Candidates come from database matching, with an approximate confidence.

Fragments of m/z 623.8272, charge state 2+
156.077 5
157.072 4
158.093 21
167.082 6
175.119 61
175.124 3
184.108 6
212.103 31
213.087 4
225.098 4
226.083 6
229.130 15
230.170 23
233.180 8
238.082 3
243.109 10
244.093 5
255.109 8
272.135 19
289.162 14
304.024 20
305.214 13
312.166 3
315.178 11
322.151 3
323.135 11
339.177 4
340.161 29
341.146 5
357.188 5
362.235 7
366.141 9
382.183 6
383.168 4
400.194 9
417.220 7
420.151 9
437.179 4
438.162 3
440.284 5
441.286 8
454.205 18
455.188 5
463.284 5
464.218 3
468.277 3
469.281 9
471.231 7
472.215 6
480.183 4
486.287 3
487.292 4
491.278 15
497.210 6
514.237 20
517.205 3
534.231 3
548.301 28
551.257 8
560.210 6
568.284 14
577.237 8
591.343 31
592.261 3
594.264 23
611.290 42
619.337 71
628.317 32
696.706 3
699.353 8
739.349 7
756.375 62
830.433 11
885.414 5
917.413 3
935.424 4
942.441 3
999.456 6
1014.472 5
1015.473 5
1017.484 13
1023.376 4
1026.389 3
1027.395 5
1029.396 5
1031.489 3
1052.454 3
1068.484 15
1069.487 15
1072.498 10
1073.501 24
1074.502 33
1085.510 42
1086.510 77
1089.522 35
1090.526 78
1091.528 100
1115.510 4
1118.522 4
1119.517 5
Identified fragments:
m/z 175.119: y1 +R
m/z 289.162: y2 +N
m/z 417.220: y3 +Q
m/z 628.317: y5 +PN
m/z 699.353: y6 +A
m/z 756.375: y7 +G
m/z 885.414: y8 +E
m/z 362.235: b1 +[+304.2071]-G
m/z 491.278: b2 +E
m/z 548.301: b3 +G
m/z 619.337: b4 +A
m/z 830.433: b6 +PN
m/z 158.093: y1-NH3
m/z 272.135: y2-NH3
m/z 400.194: y3-NH3
m/z 514.237: y4-NH3
m/z 611.290: y5-NH3
m/z 739.349: y7-NH3
m/z 463.284: a2
m/z 591.343: a4
m/z 340.161: internal PNQ
m/z 454.205: internal PNQN
m/z 305.214: cleaved tag
First choice: [+304.2071]-GEGAPNQNR [0.99]
Mods: a TMTpro tag on the N-terminus
Share of listed intensity explained: 38%
Measured neutral mass: 1245.640 Da

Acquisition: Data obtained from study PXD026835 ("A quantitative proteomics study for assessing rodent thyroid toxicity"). The sample originates from Rattus norvegicus. Sample details: strain: Wistar (RjHan:WI), male; material: liver; fraction: 2. Cleavage enzyme: trypsin. Fragmentation by HCD; spectra measured on Q Exactive HF.